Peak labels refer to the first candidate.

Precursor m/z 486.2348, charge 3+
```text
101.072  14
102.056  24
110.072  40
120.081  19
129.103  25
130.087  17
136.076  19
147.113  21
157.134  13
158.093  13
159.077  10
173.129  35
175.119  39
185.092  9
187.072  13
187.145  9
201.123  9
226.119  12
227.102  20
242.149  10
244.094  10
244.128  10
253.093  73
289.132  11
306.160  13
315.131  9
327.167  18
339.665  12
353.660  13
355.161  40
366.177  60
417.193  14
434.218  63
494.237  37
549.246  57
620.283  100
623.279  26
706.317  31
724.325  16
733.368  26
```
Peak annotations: {"175.12": "y1", "306.16": "y2", "434.22": "y3", "549.25": "y4", "620.28": "y5", "733.37": "y6", "253.09": "b2", "366.18": "b3", "494.24": "b4", "623.28": "b5", "724.33": "b6", "158.09": "y1-NH3", "289.13": "y2-NH3", "417.19": "y3-NH3", "706.32": "b6-H2O", "353.66": "b6-H2O^2+", "159.08": "int. AD-CO", "187.07": "int. AD", "242.15": "int. IQ", "244.09": "int. DQ", "315.13": "int. ADQ", "101.07": "Imm-Q", "102.06": "Imm-E", "110.07": "Imm-H"}
What it could be:
1. DHIQETLADQMR, probability 99%
Modified residues: none
Elemental formula: C59H97N19O22S
Calculated monoisotopic mass: 1455.6776 Da
Explained intensity: 71%
Backbone bonds with an ion: 10 of 11
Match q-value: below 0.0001
Source protein: Protein containing ALS2cr12 (ALS2CR12) signature (ddn-1, Q95Q93)
Residues: 359-370
Neutral mass: 1455.683 Da

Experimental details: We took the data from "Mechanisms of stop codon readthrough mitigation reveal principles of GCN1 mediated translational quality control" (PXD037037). The study covers Caenorhabditis elegans and Homo sapiens. The peptides result from digestion with trypsin. Which instrument and fragmentation? Q Exactive HF and HCD.